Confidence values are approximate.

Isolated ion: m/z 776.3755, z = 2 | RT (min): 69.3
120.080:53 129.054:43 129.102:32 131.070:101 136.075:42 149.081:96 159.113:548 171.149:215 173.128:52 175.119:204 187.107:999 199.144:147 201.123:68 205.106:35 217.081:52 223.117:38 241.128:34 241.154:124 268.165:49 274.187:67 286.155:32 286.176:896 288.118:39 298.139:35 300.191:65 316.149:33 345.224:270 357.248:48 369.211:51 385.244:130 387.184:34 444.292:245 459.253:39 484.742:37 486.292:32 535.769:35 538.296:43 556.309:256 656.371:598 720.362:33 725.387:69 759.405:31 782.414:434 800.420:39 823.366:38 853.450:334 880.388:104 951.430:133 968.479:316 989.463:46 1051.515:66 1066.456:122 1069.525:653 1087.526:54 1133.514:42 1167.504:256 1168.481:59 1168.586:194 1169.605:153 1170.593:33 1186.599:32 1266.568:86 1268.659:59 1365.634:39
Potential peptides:
- SVVVTDAGS[Phospho]PDVAVR | confident, 99%
Modifications: phosphorylation on S9; Chemical formula: C62H107N18O26P; Intensity explained: 82%; Neutral mass: 1550.736 Da
Fragment matches:
a2: 159.113
internal VV-CO: 171.149
internal VT-CO: 173.128
y1: 175.119
b2: 187.107
internal VV: 199.144
internal VT: 201.123
internal TD: 217.081
b3-H2O: 268.165
y2: 274.187
b3: 286.176
internal TDA: 288.118
internal VTD-H2O: 298.139
internal VVT: 300.191
internal VTD: 316.149
y3: 345.224
a4: 357.248
b4: 385.244
internal VTDA: 387.184
y4: 444.292
y10-H3PO4 2+: 484.742
b5: 486.292
y6: 656.371
y7-H3PO4: 725.387
y8-H3PO4: 782.414
y7: 823.366
y9-H3PO4: 853.450
y8: 880.388
y9: 951.430
y10-H3PO4: 968.479
y10: 1066.456
y11-H3PO4: 1069.525
y11: 1167.504
y12-H3PO4: 1168.586
y12: 1266.568
y13: 1365.634

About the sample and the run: Source species: Marchantia polymorpha. enzyme=trypsin. Instrument: Orbitrap Exploris 480, HCD.